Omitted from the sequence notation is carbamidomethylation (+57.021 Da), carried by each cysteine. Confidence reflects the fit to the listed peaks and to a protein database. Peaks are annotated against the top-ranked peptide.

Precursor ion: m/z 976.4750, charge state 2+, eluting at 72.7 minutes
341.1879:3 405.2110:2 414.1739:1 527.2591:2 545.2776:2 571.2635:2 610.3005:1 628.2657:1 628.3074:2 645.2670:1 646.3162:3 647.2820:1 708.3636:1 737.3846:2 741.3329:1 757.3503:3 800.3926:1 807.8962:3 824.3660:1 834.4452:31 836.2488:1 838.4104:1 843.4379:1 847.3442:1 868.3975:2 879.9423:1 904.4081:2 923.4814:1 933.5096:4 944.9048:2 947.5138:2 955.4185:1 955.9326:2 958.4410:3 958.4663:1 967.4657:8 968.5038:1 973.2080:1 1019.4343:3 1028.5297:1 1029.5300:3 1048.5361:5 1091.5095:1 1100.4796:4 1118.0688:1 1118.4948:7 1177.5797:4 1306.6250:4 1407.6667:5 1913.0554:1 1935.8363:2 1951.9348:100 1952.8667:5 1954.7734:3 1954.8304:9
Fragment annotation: 527.2591 [b(5)-H2O], 628.3074 [b(6)-H2O], 646.3162 [b(6)], 737.3846 [y(6)], 757.3503 [b(7)-H2O], 834.4452 [y(7)], 904.4081 [b(8)], 933.5096 [y(8)], 967.4657 [parent-H2O++], 1019.4343 [b(9)], 1048.5361 [y(9)], 1100.4796 [b(10)-H2O], 1118.4948 [b(10)], 1177.5797 [y(10)], 1306.6250 [y(11)], 1407.6667 [y(12)], 1951.9348 [parent]
Candidates:
  LGTSWTEEDVPNSTLFR (0.90)
Chemical formula: C86H130N22O30; Calculated monoisotopic mass: 1950.9323 Da; Mass error: +1.6 ppm; Intensity explained: 73%; Backbone bonds with an ion: 7 of 16

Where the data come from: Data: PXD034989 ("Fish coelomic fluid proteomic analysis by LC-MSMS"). Digestion was done with trypsin. The mass spectrometer was timsTOF Pro.